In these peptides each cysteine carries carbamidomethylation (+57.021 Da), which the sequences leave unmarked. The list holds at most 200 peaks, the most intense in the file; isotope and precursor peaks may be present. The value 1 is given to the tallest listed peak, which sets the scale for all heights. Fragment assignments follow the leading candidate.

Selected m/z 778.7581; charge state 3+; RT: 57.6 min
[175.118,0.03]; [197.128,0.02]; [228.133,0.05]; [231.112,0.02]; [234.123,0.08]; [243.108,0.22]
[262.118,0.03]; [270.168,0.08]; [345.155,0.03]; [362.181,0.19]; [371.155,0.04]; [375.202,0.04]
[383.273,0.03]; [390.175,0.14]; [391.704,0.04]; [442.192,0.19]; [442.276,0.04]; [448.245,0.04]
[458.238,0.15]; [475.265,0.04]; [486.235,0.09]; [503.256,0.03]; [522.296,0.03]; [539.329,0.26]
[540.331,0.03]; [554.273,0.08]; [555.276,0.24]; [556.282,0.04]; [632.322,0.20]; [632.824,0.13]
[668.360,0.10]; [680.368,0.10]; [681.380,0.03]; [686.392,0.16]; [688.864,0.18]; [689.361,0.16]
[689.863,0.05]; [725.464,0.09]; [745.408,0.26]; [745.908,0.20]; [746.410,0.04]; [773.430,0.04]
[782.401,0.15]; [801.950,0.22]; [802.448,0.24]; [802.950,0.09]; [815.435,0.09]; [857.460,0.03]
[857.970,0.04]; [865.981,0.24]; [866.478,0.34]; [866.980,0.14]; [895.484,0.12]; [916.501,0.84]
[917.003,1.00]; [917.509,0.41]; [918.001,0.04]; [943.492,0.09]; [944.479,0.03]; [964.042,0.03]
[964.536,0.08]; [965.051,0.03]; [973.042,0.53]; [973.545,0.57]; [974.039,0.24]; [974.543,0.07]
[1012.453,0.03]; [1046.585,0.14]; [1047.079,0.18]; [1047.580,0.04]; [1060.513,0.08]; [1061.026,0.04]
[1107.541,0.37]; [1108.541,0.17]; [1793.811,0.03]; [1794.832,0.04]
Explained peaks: y1 +R = 175.118, y6 = 680.368, y11 = 1107.541, y11^2 = 554.273, y12^2 +R = 632.322, y13^2 +L = 688.864, y14^2 +L = 745.408, y15^2 +L = 801.950, y16^2 +Q = 865.981, y17^2 +T = 916.501, y18^2 +L = 973.042, y19^2 +F = 1046.585, b3 +GAN = 243.108, b4 +F = 390.175, b5 +L = 503.256, y16-17^2 = 857.460, y18-18^2 = 964.042, y18-17^2 = 964.536, b5-17 = 486.235, a4 = 362.181, a5 = 475.265, int(NF-28) = 234.123, int(NF) = 262.118, int(NFL) = 375.202, int(LLR) = 383.273, y12^2 M+1 = 632.824, y13^2 M+1 = 689.361, y13^2 M+2 = 689.863, y14^2 M+1 = 745.908, y14^2 M+2 = 746.410, y15^2 M+1 = 802.448, y15^2 M+2 = 802.950, y16-17^2 M+1 = 857.970, y16^2 M+1 = 866.478, y16^2 M+2 = 866.980, y17^2 M+1 = 917.003, y17^2 M+2 = 917.509, y18^2 M+1 = 973.545, y18^2 M+2 = 974.039, y18^2 M+3 = 974.543, y19^2 M+1 = 1047.079, y19^2 M+2 = 1047.580, y11 M+1 = 1108.541
Peptide: GANFLTQLLLRPGASDLTGSFR
Confidence: very high
Calculated mass: 2333.2492 Da
Precursor error: +1.4 ppm
Cleavages seen: 11 of 21
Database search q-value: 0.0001
Protein match: Dolichol-phosphate mannosyltransferase subunit 1 (NEZAVI_LOCUS14087, A0A9P0HQN5)
Location: 148-169
Residues whose order the peaks leave open: G1-N3, P12-D16, L17-F21

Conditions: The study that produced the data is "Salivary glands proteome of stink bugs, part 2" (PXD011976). The sample comes from Nezara viridula. Experimental condition: material: salivary glands; sex and stage: mature female; extract: soluble protein extract, trypsin digest. The digest was prepared with trypsin. Measurements were performed with Q Exactive Plus as the instrument.